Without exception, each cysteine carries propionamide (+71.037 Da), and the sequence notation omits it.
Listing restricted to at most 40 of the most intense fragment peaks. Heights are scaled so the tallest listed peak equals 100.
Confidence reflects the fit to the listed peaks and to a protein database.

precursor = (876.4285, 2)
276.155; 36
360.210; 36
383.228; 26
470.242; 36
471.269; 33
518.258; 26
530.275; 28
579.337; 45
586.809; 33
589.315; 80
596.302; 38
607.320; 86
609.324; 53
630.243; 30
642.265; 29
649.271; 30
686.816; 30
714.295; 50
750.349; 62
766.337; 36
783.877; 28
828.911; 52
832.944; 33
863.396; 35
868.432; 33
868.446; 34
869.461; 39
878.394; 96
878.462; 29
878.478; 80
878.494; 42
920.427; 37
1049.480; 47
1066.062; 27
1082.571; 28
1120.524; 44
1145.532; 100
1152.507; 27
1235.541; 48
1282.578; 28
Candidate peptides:
1) [+27.9949]-LIQSHPESAEDLQEK: outside chance
Observed mass: 1750.842 Da
What each peak is: 1145.532 (y10); 607.320 (b5); 1235.541 (b11); 1120.524 (b10); 276.155 (y2); 1282.578 (y11); 383.228 (b3)

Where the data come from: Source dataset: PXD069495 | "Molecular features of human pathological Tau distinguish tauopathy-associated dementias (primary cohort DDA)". Taxon: Homo sapiens. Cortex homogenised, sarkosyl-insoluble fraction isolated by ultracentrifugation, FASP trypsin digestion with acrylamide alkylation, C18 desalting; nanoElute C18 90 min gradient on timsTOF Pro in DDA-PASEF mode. Experimental condition: material: cerebral cortex; clinical group: chronic traumatic encephalopathy; extract: sarkosyl-insoluble fraction. Digestion: trypsin. MS used: timsTOF Pro.